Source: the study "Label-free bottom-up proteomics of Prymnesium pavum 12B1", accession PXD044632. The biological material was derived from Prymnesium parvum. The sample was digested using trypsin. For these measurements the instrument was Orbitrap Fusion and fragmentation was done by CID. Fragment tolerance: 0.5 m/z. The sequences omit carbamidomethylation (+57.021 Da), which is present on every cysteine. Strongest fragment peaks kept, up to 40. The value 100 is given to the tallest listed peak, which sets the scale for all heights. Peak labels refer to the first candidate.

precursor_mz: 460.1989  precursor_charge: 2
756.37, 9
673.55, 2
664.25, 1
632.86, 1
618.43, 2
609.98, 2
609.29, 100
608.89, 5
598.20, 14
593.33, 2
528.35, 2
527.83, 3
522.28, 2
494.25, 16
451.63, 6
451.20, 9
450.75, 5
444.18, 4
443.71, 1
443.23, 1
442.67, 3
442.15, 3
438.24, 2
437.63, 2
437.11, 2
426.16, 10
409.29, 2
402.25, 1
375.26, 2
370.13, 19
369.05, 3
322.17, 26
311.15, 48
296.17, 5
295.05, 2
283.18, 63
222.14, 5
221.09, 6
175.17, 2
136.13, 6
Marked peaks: 175.17 y1 +R, 322.17 y2 +F, 494.25 y4 +GD, 609.29 y5 +D, 756.37 y6 +F, 311.15 b2 +YF, 426.16 b3 +D, 598.20 b5 +GD, 296.17 y5-H2O^2, 283.18 a2, 370.13 y6-H2O^2 or y6-NH3^2, 451.20 precursor-H2O^2
Shortlist:
1) YFDGDFR [99%]
Modifications: none; Chemical formula: C43H54N10O13; Precursor error: -4.3 ppm; Share of listed intensity explained: 81%; Bond coverage: 5 of 6; Taxon: Prymnesium parvum